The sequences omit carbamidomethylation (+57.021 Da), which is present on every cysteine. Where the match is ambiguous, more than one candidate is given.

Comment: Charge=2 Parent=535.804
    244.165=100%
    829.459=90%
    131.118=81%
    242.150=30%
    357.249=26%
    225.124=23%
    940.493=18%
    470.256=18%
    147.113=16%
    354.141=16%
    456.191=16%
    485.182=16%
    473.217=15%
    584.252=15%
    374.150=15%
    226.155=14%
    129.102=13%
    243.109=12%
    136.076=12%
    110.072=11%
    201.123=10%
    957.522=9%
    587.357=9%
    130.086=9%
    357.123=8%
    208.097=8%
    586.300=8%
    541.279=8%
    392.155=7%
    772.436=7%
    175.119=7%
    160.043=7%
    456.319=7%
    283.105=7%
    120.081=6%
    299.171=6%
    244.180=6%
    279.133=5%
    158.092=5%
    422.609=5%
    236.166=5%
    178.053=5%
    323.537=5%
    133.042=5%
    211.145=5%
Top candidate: LQGNAMVLPK
Match confidence: uncertain, 50%
Alternative assignments: IQGNAMVLPK (uncertain, 50%)
Leucine and isoleucine cannot be told apart here.
Neutral mass: 1069.593 Da
Annotated peaks (first sequence): 129.102 is y1-H2O+ | 130.086 is y1-NH3+ | 147.113 is y1+ | 211.145 is internal-LP | 225.124 is b2-NH3+ | 226.155 is y2-H2O+ | 242.150 is b2+ | 243.109 is internal-GNA | 244.165 is y2+ | 299.171 is b3+ | 357.249 is y3+ | 374.150 is internal-GNAM | 456.319 is y4+ | 587.357 is y5+ | 772.436 is y7+ | 829.459 is y8+ | 940.493 is y9-NH3+ | 957.522 is y9+

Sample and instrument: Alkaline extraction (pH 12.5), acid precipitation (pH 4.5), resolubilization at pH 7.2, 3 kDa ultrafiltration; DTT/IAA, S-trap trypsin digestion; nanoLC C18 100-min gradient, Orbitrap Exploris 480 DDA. The sample: organism: Brassica napus; material: rapeseed protein isolate; extract: alkaline extraction, acid precipitation, soluble at pH 7.2, ultrafiltration 3 kDa. Enzymatic digestion was performed using trypsin. Data were collected with HCD fragmentation on Orbitrap Exploris 480.